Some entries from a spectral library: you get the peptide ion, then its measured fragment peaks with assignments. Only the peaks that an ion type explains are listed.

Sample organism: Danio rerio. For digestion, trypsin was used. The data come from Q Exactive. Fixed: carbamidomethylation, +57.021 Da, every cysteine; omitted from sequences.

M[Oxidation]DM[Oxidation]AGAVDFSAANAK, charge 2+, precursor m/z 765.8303
* m/z:120.081; h:55; label:imm(F)
* m/z:129.102; h:100; label:y1-18
* m/z:130.086; h:35; label:y1-17
* m/z:147.112; h:82; label:y1
* m/z:199.071; h:16; label:b2-64
* m/z:201.123; h:16; label:y2-17
* m/z:218.149; h:20; label:y2
* m/z:263.069; h:79; label:b2
* m/z:315.165; h:17; label:y3-17
* m/z:332.192; h:30; label:y3
* m/z:346.105; h:52; label:b3-64
* m/z:403.228; h:31; label:y4
* m/z:410.104; h:57; label:b3
* m/z:474.266; h:35; label:y5
* m/z:545.203; h:16; label:b6-64
* m/z:561.298; h:32; label:y6
* m/z:708.368; h:34; label:y7
* m/z:733.828; h:26; label:parent-64^2
* m/z:823.393; h:83; label:y8
* m/z:922.456; h:64; label:y9
* m/z:993.497; h:35; label:y10
* m/z:1050.516; h:97; label:y11
* m/z:1121.554; h:62; label:y12
Certainty: very high, 99%

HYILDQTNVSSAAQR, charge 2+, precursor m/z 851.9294
* m/z:136.076; h:11; label:imm(Y)
* m/z:175.119; h:16; label:y1
* m/z:187.107; h:21; label:int VS
* m/z:201.123; h:9; label:int LD-28
* m/z:229.119; h:10; label:int LD
* m/z:244.093; h:21; label:int DQ
* m/z:273.134; h:64; label:a2
* m/z:301.128; h:100; label:b2
* m/z:396.201; h:49; label:b3-18
* m/z:414.212; h:32; label:b3
* m/z:527.298; h:12; label:b4
* m/z:619.314; h:21; label:y6
* m/z:642.326; h:12; label:b5
* m/z:832.424; h:8; label:y8
* m/z:842.927; h:15; label:parent-18^2
* m/z:843.422; h:18; label:parent-17^2
* m/z:933.472; h:25; label:y9
* m/z:1044.518; h:11; label:y10-17
* m/z:1061.528; h:33; label:y10
* m/z:1176.564; h:40; label:y11
* m/z:1240.590; h:26; label:b11-18
* m/z:1289.643; h:51; label:y12
* m/z:1402.729; h:70; label:y13
* m/z:1565.803; h:15; label:y14
Certainty: very high, 99%

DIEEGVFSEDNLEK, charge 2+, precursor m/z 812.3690
* m/z:120.081; h:14; label:imm(F)
* m/z:129.102; h:17; label:y1-18
* m/z:130.086; h:5; label:y1-17
* m/z:147.112; h:10; label:y1
* m/z:201.123; h:100; label:a2
* m/z:215.139; h:8; label:int IE-28
* m/z:228.133; h:11; label:int NL
* m/z:229.118; h:35; label:b2
* m/z:231.098; h:4; label:int EE-28
* m/z:235.106; h:6; label:int FS
* m/z:241.081; h:14; label:int EE-18
* m/z:243.133; h:9; label:int IE
* m/z:258.144; h:7; label:y2-18
* m/z:259.092; h:14; label:int EE
* m/z:298.102; h:5; label:int EEG-18
* m/z:316.113; h:17; label:int EEG
* m/z:358.159; h:12; label:b3
* m/z:389.239; h:5; label:y3
* m/z:503.282; h:12; label:y4
* m/z:544.229; h:8; label:b5
* m/z:618.310; h:11; label:y5
* m/z:643.290; h:5; label:b6
* m/z:747.350; h:11; label:y6
* m/z:834.382; h:34; label:y7
* m/z:981.451; h:62; label:y8
* m/z:1080.517; h:8; label:y9
* m/z:1137.540; h:24; label:y10
* m/z:1266.587; h:9; label:y11
Certainty: high, 90%

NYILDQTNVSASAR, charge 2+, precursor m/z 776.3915
* m/z:136.076; h:38; label:imm(Y)
* m/z:175.119; h:23; label:y1
* m/z:187.107; h:6; label:int VS
* m/z:199.180; h:8; label:int IL-28
* m/z:227.175; h:7; label:int IL
* m/z:244.093; h:11; label:int DQ
* m/z:250.118; h:100; label:a2
* m/z:258.144; h:7; label:int VSA
* m/z:278.113; h:73; label:b2
* m/z:333.187; h:7; label:y3
* m/z:373.186; h:8; label:b3-18
* m/z:391.196; h:70; label:b3
* m/z:404.225; h:7; label:y4
* m/z:491.256; h:28; label:y5
* m/z:590.323; h:7; label:y6
* m/z:704.366; h:26; label:y7
* m/z:805.416; h:33; label:y8
* m/z:916.452; h:11; label:y9-17
* m/z:933.473; h:43; label:y9
* m/z:1048.499; h:70; label:y10
* m/z:1161.584; h:87; label:y11
* m/z:1274.670; h:26; label:y12
Certainty: very high, 99%